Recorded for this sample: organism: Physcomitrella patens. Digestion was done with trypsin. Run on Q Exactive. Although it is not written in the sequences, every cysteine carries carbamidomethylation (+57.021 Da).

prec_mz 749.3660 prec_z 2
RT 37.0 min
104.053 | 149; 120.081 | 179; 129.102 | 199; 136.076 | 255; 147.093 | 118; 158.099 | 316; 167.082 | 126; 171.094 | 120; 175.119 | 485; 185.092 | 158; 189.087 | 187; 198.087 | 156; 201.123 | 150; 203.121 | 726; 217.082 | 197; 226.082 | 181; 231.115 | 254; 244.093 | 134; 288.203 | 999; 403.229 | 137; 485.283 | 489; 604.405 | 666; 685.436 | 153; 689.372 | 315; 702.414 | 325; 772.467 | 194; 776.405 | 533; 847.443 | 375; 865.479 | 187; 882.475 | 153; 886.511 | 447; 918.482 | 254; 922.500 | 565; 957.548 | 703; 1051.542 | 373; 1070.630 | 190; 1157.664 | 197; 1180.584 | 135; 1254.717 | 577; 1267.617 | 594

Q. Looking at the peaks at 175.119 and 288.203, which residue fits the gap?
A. The gap is 113.084, which matches leucine or isoleucine (L/I), residue mass 113.084.

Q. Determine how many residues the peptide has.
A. Length: 13 residues.

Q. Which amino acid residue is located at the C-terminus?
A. Arginine (R).

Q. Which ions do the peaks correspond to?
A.
| m/z | ion |
|---|---|
| 104.053 | imm M |
| 136.076 | imm Y |
| 175.119 | y1 |
| 189.087 | internal-SE-CO |
| 201.123 | internal-TV |
| 203.121 | a2 |
| 217.082 | internal-SE |
| 231.115 | b2 |
| 288.203 | y2 |
| 403.229 | y3 |
| 702.414 | y6 |
| 865.479 | y7 |
| 922.500 | y8 |
| 1051.542 | y9 |
| 1180.584 | y10 |
| 1267.617 | y11 |

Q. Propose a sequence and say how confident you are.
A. MVSEEGYTVVDIR
How sure: 99%
Competing matches: none
Probable second peptide in the scan: QDPSLANSNIALVR [z=2] - b2 244.093, y6 685.436, y7 772.467, y8 886.511, y9 957.548, y10 1070.630, y11 1157.664, y12 1254.717